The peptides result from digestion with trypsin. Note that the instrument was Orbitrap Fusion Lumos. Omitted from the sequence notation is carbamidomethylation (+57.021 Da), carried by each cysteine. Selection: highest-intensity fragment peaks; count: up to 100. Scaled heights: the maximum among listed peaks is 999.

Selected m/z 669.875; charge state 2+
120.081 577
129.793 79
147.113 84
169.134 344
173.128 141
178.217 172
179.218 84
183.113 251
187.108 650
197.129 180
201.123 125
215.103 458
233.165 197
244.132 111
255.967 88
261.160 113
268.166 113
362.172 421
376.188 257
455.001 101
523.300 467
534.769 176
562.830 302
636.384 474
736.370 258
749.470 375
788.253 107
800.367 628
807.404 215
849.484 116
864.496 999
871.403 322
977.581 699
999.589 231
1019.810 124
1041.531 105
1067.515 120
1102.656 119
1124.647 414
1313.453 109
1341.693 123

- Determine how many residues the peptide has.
  Residue count: 11.

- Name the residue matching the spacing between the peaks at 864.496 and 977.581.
  Observed 113.085, residue mass 113.084, matched to leucine or isoleucine (L/I).

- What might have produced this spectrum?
  DVFIDLLGYRK
How sure: high, 99%

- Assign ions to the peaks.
  864.50: y7+; 977.58: y8+; 187.11: a2+; 120.08: imm F; 636.38: y5+; 523.30: y4+; 215.10: b2+; 362.17: b3+; 1124.65: y9+; 749.47: y6+; 562.83: y9++; 376.19: internal-FID; 233.17: internal-FI-CO; 261.16: internal-FI; 147.11: y1+

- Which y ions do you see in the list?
  y1, y4, y5, y6, y7, y8 and y9.

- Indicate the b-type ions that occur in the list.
  b2 and b3.